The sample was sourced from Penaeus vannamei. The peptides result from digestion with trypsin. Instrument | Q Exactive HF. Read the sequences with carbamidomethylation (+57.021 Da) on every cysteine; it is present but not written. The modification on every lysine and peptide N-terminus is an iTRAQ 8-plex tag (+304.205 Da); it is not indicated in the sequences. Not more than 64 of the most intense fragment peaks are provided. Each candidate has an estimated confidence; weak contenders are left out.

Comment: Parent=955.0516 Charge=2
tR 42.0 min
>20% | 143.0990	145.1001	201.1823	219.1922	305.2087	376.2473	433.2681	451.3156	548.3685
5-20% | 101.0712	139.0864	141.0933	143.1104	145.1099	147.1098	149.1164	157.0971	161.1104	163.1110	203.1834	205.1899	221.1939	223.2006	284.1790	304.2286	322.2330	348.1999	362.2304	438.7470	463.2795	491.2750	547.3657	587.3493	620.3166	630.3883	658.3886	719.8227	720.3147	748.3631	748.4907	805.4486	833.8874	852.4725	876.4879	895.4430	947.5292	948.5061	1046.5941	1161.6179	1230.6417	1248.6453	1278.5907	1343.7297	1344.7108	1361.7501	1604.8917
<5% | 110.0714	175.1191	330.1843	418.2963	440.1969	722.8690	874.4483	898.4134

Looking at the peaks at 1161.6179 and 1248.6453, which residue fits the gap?
Spacing 87.0274 -> serine (S), residue mass 87.0320.

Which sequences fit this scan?
AGPGAFAAVDSIPK (confident, 99%)

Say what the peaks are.
b1: 376.25
b2: 433.27
y1: 451.32
y2: 548.37
b4: 587.35
a5: 630.39
b5: 658.39
y4: 748.49
b6: 805.45
b7: 876.49
b8: 947.53
b9: 1046.59
b10: 1161.62
b11-H2O: 1230.64
b11: 1248.65
b12-H2O: 1343.73
b12: 1361.75

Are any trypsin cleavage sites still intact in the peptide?
Missed cleavages: none.

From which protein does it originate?
Fibronectin type-III domain-containing protein (C7M84_013953, A0A423SUM8), residues 310 to 323 (not unique: other genes encoding it, 2).

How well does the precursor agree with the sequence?
Calculation gives m/z 955.0538, hence an error of -2.3 ppm.